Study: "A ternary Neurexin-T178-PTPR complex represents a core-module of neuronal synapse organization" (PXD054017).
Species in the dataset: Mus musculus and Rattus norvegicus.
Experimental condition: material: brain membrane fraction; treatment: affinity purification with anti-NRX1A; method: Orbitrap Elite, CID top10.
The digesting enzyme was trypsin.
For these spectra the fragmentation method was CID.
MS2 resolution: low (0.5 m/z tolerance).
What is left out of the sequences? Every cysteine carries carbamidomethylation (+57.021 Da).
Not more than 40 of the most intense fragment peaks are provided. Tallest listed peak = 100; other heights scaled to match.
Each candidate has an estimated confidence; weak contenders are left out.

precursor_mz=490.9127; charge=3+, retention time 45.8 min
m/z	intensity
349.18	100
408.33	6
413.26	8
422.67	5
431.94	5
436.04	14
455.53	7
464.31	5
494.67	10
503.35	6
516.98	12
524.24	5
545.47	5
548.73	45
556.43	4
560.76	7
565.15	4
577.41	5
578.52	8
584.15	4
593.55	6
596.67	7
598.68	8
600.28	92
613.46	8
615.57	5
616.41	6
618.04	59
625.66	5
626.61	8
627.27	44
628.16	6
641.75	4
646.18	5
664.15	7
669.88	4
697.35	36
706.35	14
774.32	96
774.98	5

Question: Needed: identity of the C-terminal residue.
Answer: Lysine, symbol K.

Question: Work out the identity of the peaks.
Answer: 349.18 is b3 or y7 2+, 422.67 is y8 2+, 436.04 is b7 2+, 503.35 is y5, 600.28 is y6, 627.27 is b5, 628.16 is b5 iso1, 697.35 is y7, 774.32 is b6

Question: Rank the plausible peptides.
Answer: KGYYDFPPVEAGK
Match confidence: 99%
Other candidates: -

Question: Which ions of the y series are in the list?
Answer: y5, y6, y7 and y8.

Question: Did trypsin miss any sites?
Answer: 1, C-terminal to K1.

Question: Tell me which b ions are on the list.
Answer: b5, b6 and b7.